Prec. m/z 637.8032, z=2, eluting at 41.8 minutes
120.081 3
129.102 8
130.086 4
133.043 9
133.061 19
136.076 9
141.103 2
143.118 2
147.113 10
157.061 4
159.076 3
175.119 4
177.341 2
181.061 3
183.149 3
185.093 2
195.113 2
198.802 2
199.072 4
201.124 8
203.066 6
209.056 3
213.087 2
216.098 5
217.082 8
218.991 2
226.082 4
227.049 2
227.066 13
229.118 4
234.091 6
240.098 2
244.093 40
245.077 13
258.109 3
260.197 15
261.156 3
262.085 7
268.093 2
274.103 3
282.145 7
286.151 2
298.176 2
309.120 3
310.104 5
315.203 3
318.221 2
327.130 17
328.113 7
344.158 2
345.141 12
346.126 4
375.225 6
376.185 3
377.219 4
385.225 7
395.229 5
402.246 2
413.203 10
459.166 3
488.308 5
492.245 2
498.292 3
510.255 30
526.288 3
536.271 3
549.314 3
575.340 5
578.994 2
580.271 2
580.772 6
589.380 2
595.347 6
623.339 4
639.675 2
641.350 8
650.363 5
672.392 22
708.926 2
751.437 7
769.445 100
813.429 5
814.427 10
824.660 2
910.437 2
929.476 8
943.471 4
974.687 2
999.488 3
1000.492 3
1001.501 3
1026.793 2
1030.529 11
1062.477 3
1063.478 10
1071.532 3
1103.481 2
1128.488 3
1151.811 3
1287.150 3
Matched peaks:
y1	147.113
y2	260.197
y3	375.225
y4	488.308
y5	575.340
y6	672.392
y7	769.445
y7 2+	385.225
y8	929.476
y9	1030.529
b2	244.093
b3	345.141
y1-H2O	129.102
y1-NH3	130.086
y7-H2O	751.437
b2-H2O	226.082
b2-NH3	227.066
b3-H2O	327.130
b3-NH3	328.113
a2	216.098
int(PS)	185.093
int(PP)	195.113
int(SI)	201.124
int(ID)	229.118
int(TC(cam)-CO)	234.091
int(TC(cam))	262.085
int(PPS)	282.145
int(PSI)	298.176
int(PPSI)	395.229
int(PSID)	413.203
int(PPSID)	510.255
int(PSIDL)	526.288
int(PPSIDL)	623.339
immonium C(cam)	133.043
Call: DQTC(cam)PPSIDLK as its M+1 isotope (85%) / none of these (15%)
Mods: carbamidomethylation on C4 | Calculated mass: 1272.6020 Da | Species: Homo sapiens | Order not shown by the fragments: D1-Q2

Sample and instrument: The analysed material came from Homo sapiens. Recorded for this sample: clinical group: histologically normal; time: adult; material: heart; extract: basic reversed-phase peptide fractionation; method: basic reversed-phase fractionation, LTQ Orbitrap Elite; fraction: 22. The digestion used trypsin. The experiment used HCD for fragmentation.